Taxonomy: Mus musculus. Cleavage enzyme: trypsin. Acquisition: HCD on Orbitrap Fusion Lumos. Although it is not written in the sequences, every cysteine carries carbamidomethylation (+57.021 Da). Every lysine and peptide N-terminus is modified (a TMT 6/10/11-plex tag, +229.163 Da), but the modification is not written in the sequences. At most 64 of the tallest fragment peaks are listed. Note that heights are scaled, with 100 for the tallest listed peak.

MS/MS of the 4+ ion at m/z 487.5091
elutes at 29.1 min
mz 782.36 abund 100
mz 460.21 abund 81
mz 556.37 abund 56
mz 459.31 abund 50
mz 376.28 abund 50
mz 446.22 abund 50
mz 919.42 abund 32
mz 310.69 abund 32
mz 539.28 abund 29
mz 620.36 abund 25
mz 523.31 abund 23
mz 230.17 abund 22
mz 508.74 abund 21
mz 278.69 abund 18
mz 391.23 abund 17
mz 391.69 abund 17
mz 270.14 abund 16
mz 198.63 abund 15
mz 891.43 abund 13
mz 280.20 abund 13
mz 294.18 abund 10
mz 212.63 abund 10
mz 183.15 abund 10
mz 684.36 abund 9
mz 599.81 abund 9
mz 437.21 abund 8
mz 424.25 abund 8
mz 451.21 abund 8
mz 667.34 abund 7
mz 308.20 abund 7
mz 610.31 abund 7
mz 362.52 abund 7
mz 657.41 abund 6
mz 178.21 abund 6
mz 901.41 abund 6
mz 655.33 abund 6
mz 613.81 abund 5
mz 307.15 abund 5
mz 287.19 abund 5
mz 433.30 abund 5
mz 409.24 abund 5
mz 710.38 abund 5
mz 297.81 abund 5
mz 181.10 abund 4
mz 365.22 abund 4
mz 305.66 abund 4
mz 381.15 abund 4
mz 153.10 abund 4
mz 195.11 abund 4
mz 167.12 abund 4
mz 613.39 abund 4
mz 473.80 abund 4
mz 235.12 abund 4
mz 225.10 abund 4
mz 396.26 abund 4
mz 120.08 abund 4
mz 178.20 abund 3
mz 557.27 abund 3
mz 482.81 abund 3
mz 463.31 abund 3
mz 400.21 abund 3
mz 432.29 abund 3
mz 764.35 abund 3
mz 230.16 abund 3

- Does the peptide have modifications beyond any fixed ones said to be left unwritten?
  Yes, as follows: oxidation on M13.

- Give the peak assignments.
  - 167.12: PP-CO internal
- 195.11: PP internal
- 212.63: b2²⁺
- 230.17: intact tag
- 235.12: HP internal
- 270.14: b3²⁺
- 278.69: y3-CH4SO²⁺
- 287.19: b1
- 305.66: b4²⁺
- 307.15: b7³⁺
- 308.20: PPI internal
- 310.69: y3²⁺
- 376.28: y1
- 381.15: HDAG internal
- 391.69: b6²⁺
- 396.26: a2
- 409.24: PPIT internal
- 424.25: b2
- 451.21: b7-H2O²⁺
- 459.31: y2-CH4SO
- 460.21: b7²⁺
- 508.74: b8²⁺
- 523.31: y2
- 539.28: b3
- 556.37: y3-CH4SO
- 557.27: b9²⁺
- 610.31: b4
- 613.81: b10²⁺
- 620.36: y3
- 655.33: b11-H2O²⁺
- 657.41: y4-CH4SO
- 667.34: b5
- 764.35: b6-H2O
- 782.36: b6
- 891.43: a7
- 901.41: b7-H2O
- 919.42: b7

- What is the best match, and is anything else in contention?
  GHDAGDHPPITPM[+15.9949]K (99%)